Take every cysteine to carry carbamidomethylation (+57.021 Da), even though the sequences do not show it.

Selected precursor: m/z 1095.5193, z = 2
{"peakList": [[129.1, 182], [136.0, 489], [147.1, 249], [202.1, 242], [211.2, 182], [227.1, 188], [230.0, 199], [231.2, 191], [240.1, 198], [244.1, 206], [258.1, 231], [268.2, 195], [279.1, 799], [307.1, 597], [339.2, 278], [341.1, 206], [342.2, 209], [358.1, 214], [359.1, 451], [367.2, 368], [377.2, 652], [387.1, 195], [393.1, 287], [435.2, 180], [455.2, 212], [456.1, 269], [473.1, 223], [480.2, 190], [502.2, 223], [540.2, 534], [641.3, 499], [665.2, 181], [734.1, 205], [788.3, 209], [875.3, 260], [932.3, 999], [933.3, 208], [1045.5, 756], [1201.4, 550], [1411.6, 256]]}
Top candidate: YE[Methyl]QDDNPLGVIGSFTYTEK (0.90)
PTMs: methylation on E2
Formula: C98H144N22O35
Theoretical neutral mass: 2189.0164 Da
Matched intensity: 60%
Bond coverage: 13 of 18
Order not shown by the fragments: Y1-E2, P7-L8, G9-V10, T17-E18
What each peak is:
y1 +K 147.1
y3 +TE 377.2
y4 +Y 540.2
y5 +T 641.3
y6 +F 788.3
y7 +S 875.3
y8 +G 932.3
y9 +I 1045.5
y11 +GV 1201.4
y13 +PL 1411.6
b2 +YE[Methyl] 307.1
b3 +Q 435.2
b5 +DD 665.2
y1-H2O 129.1
y2-H2O 258.1
y3-H2O 359.1
a2 279.1
y8 isotope 933.3

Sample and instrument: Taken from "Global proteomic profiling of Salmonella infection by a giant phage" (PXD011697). Source species: Salmonella phage SPN3US. Experimental condition: material: cells; medium: M9CA medium with glucose. enzyme=trypsin. Spectra were acquired on Orbitrap Fusion Lumos. The fragment scans are low resolution (about ±0.5 m/z).